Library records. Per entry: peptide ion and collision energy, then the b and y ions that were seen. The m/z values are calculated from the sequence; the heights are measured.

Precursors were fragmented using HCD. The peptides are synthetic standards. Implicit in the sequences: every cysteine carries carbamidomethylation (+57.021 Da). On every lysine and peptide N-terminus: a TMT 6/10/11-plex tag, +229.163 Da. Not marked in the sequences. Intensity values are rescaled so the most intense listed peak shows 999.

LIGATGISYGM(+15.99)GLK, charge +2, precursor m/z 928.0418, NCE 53
343.254	999	b1
376.276	220	y1
456.338	260	b2
489.360	40	y2
513.360	280	b3
546.381	70	y3
584.397	130	b4
685.445	60	b5
742.466	80	b6
855.550	20	b7

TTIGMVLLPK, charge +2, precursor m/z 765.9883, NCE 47
331.218	470	b1
376.276	350	y1
432.266	549	b2
473.328	999	y2
545.350	190	b3
586.413	80	y3
602.371	669	b4
699.497	20	y4
733.412	599	b5
832.480	290	b6
945.564	90	b7
1058.648	10	b8

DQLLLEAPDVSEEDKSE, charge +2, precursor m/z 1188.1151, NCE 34
345.197	450	b1
473.256	569	b2
586.340	859	b3
592.350	709	y3
699.424	999	b4
707.377	180	y4
812.508	589	b5
836.420	140	y5
941.551	789	b6
965.462	80	y6
1012.588	509	b7
1052.495	160	y7
1071.073	60	b15^2+
1114.589	30	b16^2+
1151.563	250	y8
1224.667	100	b9
1266.590	40	y9
1323.736	30	b10
1363.643	500	y10
1434.680	280	y11
1563.722	130	y12
1676.806	100	y13
1783.880	40	b14
1789.891	50	y14
1902.974	20	y15

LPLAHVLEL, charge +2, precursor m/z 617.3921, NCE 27
261.145	30	y2
343.254	50	b1
374.229	40	y3
381.247	829	b5^2+
430.781	999	b6^2+
487.323	599	b7^2+
551.845	979	b8^2+
553.391	20	b3
610.356	30	y5
624.428	140	b4
761.487	80	b5
860.556	50	b6
891.530	20	y8

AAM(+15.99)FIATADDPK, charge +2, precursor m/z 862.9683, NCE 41
301.207	170	b1
372.244	200	b2
376.276	120	y1
473.328	999	y2
519.280	50	b3
588.355	30	y3
666.348	30	b4
774.419	20	y5
779.432	10	b5
946.504	10	y7

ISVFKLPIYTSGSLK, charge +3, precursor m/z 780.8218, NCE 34
343.254	230	b1
376.276	180	y1
430.286	80	b2
489.360	70	y2
517.344	390	b5^2+
529.355	80	b3
573.886	999	b6^2+
576.392	50	y3
597.850	40	y9^2+
622.413	90	b7^2+
633.413	170	y4
676.423	40	b4
678.955	529	b8^2+
720.445	210	y5
760.486	310	b9^2+
811.010	140	b10^2+
821.493	240	y6
833.021	40	y11^2+
854.526	60	b11^2+
883.037	30	b12^2+
906.555	70	y12^2+
926.553	40	b13^2+
956.090	40	y13^2+
983.095	20	b14^2+
984.556	200	y7
999.606	140	y14^2+
1033.681	30	b5
1097.640	30	y8
1146.765	40	b6
1194.693	210	y9
1307.777	20	y10

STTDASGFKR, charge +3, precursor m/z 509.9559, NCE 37
175.119	260	y1
317.202	60	b1
368.737	30	y4^2+
412.253	40	y5^2+
418.250	50	b2
447.772	999	y6^2+
505.285	40	y7^2+
519.298	80	b3
555.809	30	y8^2+
606.333	140	y9^2+
634.325	879	b4
677.374	250	b9^2+
705.362	140	b5
792.394	50	b6
823.499	30	y5
849.415	100	b7
894.536	40	y6
996.484	40	b8
1009.563	30	y7
1110.610	20	y8

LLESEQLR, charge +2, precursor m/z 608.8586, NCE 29
175.119	999	y1
288.203	100	y2
343.254	979	b1
416.262	749	y3
456.338	440	b2
545.304	60	y4
585.381	989	b3
632.336	859	y5
672.413	300	b4
761.379	400	y6
801.456	799	b5
874.463	999	y7
929.514	949	b6
1042.598	490	b7

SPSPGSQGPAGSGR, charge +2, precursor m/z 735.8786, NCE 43
175.119	290	y1
317.202	999	b1
376.194	130	y4
485.739	170	y11^2+
501.287	380	b3
544.284	210	y6
601.305	280	y7
729.364	70	y8
742.393	150	b6
816.396	110	y9
870.452	110	b7
873.417	120	y10
927.473	180	b8
970.470	380	y11
1057.502	90	y12
1154.555	509	y13

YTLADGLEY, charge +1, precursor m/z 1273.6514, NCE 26
393.234	100	b1
494.281	130	b2
607.365	240	b3
678.402	280	b4
793.429	999	b5
850.451	210	b6
881.425	20	y8
963.535	470	b7
1092.578	579	b8

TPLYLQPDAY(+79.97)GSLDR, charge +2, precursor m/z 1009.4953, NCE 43
175.119	929	y1
290.146	120	y2
331.218	999	b1
403.230	60	y3
428.271	40	b2
490.262	90	y4
541.355	430	b3
547.283	150	y5
704.418	470	b4
790.313	40	y6
817.502	160	b5
861.350	529	y7
945.561	110	b6
1073.430	220	y9
1314.573	40	y11
1477.636	20	y12
1687.773	30	y14

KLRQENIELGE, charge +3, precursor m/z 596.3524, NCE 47
148.060	749	y1
205.082	559	y2
294.218	120	b1^2+
318.166	20	y3
350.760	160	b2^2+
428.810	240	b3^2+
492.840	60	b4^2+
557.361	430	b5^2+
587.428	110	b1
614.382	999	b6^2+
670.924	80	b7^2+
700.512	40	b2
735.446	40	b8^2+
1113.714	20	b5
1227.757	30	b6

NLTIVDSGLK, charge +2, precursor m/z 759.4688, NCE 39
344.213	809	b1
376.276	689	y1
457.297	519	b2
489.360	160	y2
546.381	240	y3
558.345	749	b3
633.413	999	y4
671.429	460	b4
748.440	430	y5
770.497	250	b5
847.509	430	y6
885.524	480	b6
960.593	180	y7
972.556	80	b7
1029.578	110	b8
1061.640	210	y8
1142.662	90	b9
1174.724	80	y9

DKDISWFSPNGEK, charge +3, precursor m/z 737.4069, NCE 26
345.197	50	b1
376.276	180	y1
387.221	400	y5^2+
409.245	430	b3^2+
430.737	190	y6^2+
465.787	120	b4^2+
505.318	50	y2
509.303	140	b5^2+
562.340	130	y3
602.342	370	b6^2+
675.877	609	b7^2+
676.383	440	y4
719.393	999	b8^2+
773.435	719	y5
817.482	30	b3
824.940	60	b10^2+
860.468	370	y6
917.972	100	b12^2+
930.566	30	b4
933.512	60	y12^2+
1007.536	140	y7
1017.598	40	b5
1193.615	30	y8
1203.677	50	b6
1280.647	50	y9
1350.746	70	b7
1393.731	80	y10
1437.778	150	b8